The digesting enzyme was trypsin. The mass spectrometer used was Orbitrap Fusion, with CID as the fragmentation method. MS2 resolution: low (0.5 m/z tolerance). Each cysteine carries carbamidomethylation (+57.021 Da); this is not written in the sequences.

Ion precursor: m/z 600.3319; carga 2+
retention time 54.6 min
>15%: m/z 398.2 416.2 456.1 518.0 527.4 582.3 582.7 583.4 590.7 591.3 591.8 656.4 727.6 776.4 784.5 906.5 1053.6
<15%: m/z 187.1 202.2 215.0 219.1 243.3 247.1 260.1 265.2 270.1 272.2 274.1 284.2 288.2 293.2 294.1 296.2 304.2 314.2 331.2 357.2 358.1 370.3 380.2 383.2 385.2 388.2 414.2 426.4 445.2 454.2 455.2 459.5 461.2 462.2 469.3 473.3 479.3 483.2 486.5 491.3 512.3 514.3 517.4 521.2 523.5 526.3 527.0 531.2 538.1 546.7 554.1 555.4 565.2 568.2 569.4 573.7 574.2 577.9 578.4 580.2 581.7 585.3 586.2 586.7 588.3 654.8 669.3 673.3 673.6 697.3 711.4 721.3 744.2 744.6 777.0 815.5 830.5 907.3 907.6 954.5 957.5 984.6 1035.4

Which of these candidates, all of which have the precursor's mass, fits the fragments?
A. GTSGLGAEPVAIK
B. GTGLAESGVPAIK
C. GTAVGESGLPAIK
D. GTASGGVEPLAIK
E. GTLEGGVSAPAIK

Answer: A (GTSGLGAEPVAIK). Count of matched b and y ions: 12 for A, 8 for B, 4 for C, 6 for D and 7 for E.

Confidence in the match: 0.99
Fragment matches: 260.1 -> y2; 314.2 -> y3-NH3; 331.2 -> y3; 388.2 -> a5; 398.2 -> b5-H2O; 416.2 -> b5; 445.2 -> a6; 455.2 -> b6-H2O; 473.3 -> b6; 526.3 -> b7-H2O; 527.4 -> y5; 591.3 -> precursor-H2O 2+; 656.4 -> y6; 673.3 -> b8; 727.6 -> y7; 784.5 -> y8; 1053.6 -> b12